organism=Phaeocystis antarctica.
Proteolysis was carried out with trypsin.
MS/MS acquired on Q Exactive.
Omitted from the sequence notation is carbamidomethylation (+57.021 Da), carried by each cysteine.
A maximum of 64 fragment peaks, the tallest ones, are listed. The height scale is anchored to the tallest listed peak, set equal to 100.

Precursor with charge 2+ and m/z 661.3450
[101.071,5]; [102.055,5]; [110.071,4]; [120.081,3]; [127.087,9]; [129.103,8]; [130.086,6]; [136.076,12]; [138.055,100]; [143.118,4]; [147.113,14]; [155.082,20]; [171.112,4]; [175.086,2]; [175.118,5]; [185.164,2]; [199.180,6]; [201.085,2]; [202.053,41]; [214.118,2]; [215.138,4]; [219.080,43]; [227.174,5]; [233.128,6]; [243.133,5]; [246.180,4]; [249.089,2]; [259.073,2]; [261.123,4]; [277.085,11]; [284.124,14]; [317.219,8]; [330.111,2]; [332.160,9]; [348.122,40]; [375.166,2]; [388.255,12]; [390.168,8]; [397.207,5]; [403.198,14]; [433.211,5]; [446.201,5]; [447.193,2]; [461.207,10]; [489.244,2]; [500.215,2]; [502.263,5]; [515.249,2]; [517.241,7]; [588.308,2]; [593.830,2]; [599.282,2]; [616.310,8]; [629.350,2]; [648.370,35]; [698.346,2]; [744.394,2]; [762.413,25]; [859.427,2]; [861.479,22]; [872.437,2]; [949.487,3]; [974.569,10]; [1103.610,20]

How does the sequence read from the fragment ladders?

The precursor at m/z 661.3450 with charge 2+ has a neutral mass of 1320.675 Da.

Series: y; read from: C-terminus; start: water plus a proton (19.018):
y1 147.113: +128.095 = K
y2 246.180: +99.067 = V
y3 317.219: +71.039 = A
y4 388.255: +71.036 = A
y6 648.370: +260.115 = a gap that may be L/I + M(+15.99), or P + Y (this step gives no order)
y7 762.413: +114.043 = N
y8 861.479: +99.066 = V
y9 974.569: +113.090 = L/I
y10 1103.610: +129.041 = E
Whole peptide (MH+) minus the last y ion: 218.07 = a gap that may be A + M(+15.99), or M + S (this step gives no order)

b series, read from the N-terminus, starting from a proton (1.007):
b2 219.080: +218.073 = a gap that may be A + M(+15.99), or M + S (this step gives no order)
b3 348.122: +129.042 = E
b4 461.207: +113.085 = L/I

Together the steps give [gap 218.073]ELVN[gap 260.115]AAVK, with each open stretch written as its mass. L is written for L/I.

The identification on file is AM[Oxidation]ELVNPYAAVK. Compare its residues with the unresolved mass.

AM[Oxidation] weighs 218.073, for the gap of 218.073.
PY weighs 260.116, for the gap of 260.115.
Total: 1320.675 Da calculated, 1320.675 Da from the precursor.

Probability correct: 0.99
Matched peaks: [(102.055, "imm(E)"), (129.103, "y1-H2O"), (130.086, "y1-NH3"), (136.076, "imm(Y)"), (143.118, "internal AV-CO"), (147.113, "y1"), (155.082, "b2-CH4SO"), (171.112, "internal AV"), (214.118, "internal VN"), (215.138, "internal EL-CO"), (219.080, "b2"), (233.128, "internal PY-CO"), (243.133, "internal EL"), (246.180, "y2"), (249.089, "internal M[Oxidation]E-CO"), (259.073, "internal M[Oxidation]E-H2O"), (261.123, "internal PY"), (277.085, "internal M[Oxidation]E"), (284.124, "b3-CH4SO"), (317.219, "y3"), (330.111, "b3-H2O"), (332.160, "internal PYA"), (348.122, "b3"), (375.166, "internal NPY"), (388.255, "y4"), (390.168, "internal M[Oxidation]EL"), (397.207, "b4-CH4SO"), (403.198, "internal PYAA"), (433.211, "a4"), (446.201, "internal NPYA"), (461.207, "b4"), (502.263, "internal PYAAV"), (648.370, "y6"), (762.413, "y7"), (861.479, "y8"), (974.569, "y9"), (1103.610, "y10")]